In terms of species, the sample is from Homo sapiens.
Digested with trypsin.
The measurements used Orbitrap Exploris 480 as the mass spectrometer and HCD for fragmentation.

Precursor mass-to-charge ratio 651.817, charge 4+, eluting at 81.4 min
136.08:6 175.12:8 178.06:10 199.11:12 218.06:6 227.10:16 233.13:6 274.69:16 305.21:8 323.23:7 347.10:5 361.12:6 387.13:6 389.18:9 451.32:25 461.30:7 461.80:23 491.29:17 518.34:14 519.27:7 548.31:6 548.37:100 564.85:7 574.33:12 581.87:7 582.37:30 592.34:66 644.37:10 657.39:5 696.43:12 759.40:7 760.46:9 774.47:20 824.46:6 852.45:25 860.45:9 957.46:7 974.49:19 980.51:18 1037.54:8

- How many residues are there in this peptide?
  It has 16 residues.

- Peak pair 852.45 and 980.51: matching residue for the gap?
  The observed gap, 128.06, agrees with the residue mass of glutamine (Q), 128.06.

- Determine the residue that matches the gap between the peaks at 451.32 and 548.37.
  The spacing of 97.05 matches proline (P), whose residue mass is 97.05.

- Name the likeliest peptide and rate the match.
  (+304.21)-WTPYQGC(+57.02)EALC(+57.02)C(+57.02)PEPK(+304.21) - confident, 99%

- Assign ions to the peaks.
  y2 548.37, b2 592.34, b4 852.45, y1 451.32, y4 774.47, b5 980.51, b1 491.29, y2++ 274.69, internal PE 227.10, b2-H2O 574.33, internal TP 199.11, internal PYQ 389.18, b6 1037.54, cleaved tag 305.21, internal C(+57.02)EA 361.12, internal C(+57.02)PE 387.13, immonium Y 136.08, a4 824.46, internal GC(+57.02) 218.06, internal GC(+57.02)E 347.10